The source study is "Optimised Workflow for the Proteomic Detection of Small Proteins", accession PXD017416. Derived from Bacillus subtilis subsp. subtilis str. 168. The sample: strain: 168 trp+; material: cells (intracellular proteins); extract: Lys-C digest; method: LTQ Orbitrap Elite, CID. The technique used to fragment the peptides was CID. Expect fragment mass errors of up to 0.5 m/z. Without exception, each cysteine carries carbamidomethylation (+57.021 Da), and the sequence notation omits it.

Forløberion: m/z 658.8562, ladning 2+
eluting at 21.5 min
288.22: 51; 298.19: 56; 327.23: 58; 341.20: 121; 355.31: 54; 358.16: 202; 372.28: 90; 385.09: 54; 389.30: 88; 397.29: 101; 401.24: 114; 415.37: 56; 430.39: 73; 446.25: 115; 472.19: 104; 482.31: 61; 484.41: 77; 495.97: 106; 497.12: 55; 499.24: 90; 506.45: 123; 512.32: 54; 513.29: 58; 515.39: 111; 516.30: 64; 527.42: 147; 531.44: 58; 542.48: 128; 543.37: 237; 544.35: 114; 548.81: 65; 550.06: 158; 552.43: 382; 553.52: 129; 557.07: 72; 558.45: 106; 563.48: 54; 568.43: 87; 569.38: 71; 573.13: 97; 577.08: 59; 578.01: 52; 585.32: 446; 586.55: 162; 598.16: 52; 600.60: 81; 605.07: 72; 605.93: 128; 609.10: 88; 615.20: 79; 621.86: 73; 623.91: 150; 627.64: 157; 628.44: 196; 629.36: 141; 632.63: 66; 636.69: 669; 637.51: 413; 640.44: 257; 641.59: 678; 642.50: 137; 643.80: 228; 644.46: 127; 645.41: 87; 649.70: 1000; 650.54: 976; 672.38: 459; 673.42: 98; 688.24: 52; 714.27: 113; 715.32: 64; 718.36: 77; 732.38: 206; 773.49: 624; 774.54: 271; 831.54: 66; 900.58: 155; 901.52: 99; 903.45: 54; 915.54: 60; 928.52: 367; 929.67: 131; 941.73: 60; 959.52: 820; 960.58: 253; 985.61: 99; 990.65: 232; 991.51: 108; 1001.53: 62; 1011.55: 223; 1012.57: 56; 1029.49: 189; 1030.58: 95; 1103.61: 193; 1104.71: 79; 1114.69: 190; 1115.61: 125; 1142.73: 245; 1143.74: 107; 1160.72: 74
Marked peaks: 288.22 (y_2), 389.30 (y_3), 585.32 (y_5), 672.38 (y_6), 773.49 (y_7), 959.52 (y_8), 1115.61 (y_9), 558.45 (y_9++), 358.16 (b_4), 732.38 (b_7), 928.52 (b_9), 1029.49 (b_10), 1142.73 (b_11), 341.20 (b_4-NH3), 714.27 (b_7-H2O), 1011.55 (b_10-H2O), 1001.53 (a_10), 649.70 (parent-H2O++), 673.42 (y_6 isotope), 774.54 (y_7 isotope), 929.67 (b_9 isotope), 960.58 (y_8 isotope), 1030.58 (b_10 isotope), 1143.74 (b_11 isotope)
Assignment: SGGRWTSPVTIR
Posterior probability: 99%
Runners-up: nothing close
Elemental formula: C57H93N19O17
Share of listed intensity explained: 38%
Taxon: Bacillus subtilis
Precursor neutral mass: 1315.698 Da
Stretches of unproven order: S1-G3, P8-V9